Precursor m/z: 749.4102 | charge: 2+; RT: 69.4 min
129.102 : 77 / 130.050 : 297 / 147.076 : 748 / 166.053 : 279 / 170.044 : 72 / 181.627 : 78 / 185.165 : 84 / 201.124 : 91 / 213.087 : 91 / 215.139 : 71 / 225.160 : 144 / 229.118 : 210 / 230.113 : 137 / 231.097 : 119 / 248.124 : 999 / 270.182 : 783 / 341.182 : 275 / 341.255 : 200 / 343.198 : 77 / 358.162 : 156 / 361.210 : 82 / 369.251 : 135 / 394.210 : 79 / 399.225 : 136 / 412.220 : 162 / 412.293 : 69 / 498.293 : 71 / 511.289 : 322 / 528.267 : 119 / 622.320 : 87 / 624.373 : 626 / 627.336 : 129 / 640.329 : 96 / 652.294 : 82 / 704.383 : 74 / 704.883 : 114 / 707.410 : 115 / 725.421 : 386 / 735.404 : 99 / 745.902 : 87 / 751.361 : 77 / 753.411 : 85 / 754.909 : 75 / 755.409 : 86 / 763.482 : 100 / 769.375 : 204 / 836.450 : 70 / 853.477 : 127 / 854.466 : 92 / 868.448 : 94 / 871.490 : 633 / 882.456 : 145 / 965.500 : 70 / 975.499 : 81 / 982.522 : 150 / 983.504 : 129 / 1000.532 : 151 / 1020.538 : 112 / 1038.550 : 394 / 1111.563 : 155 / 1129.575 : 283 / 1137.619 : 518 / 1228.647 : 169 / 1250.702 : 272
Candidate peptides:
1. VGIVEEPDKAVLTQ (99%)
Modified residues: none
Theoretical neutral mass: 1496.8086 Da
Precursor mass error: -1.9 ppm
Bond coverage: 8 of 13
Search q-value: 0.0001
Cleavage: one end was not made by the enzyme
Order not fixed by the main ion series: V1-I3, P7-A10
Labelled peaks:
| m/z | ion |
|---|---|
| 248.124 | y2 |
| 270.182 | b3 |
| 147.076 | y1 |
| 871.490 | y8 |
| 624.373 | PDKAVL internal |
| 1137.619 | b11 |
| 1038.550 | b10 |
| 511.289 | PDKAV internal |
| 130.050 | y1-NH3 |
| 1129.575 | y10 |
| 341.182 | PDK internal |
| 1250.702 | b12 |
| 229.118 | VE internal |
| 341.255 | a4 |
| 1228.647 | y11 |
| 412.220 | PDKA internal |
| 358.162 | VEE internal |
| 1111.563 | y10-H2O |
| 1000.532 | y9 |
| 982.522 | y9-H2O |
| 230.113 | y2-H2O |
| 399.225 | GIVE internal |
| 369.251 | b4 |
| 627.336 | b6 |
| 983.504 | y9-NH3 |
| 853.477 | y8-H2O |
| 231.097 | y2-NH3 |
| 1020.538 | b10-H2O |
| 854.466 | y8-NH3 |
| 201.124 | VE-CO internal |
| 213.087 | PD internal |
| 361.210 | y3 |
| 343.198 | y3-H2O |
| 129.102 | a2 |
| 498.293 | b5 |
| 215.139 | LT internal |
| 412.293 | KAVL internal |

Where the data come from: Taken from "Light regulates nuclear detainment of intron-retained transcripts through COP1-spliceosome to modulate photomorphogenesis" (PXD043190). Species of origin: Arabidopsis thaliana. Sample conditions: genotype: DCS1 overexpression (YFP tag); treatment: immunoprecipitation bait DCS1 (YFP tag). Enzyme: trypsin. The mass spectrometer used was Orbitrap Fusion, with HCD as the fragmentation method.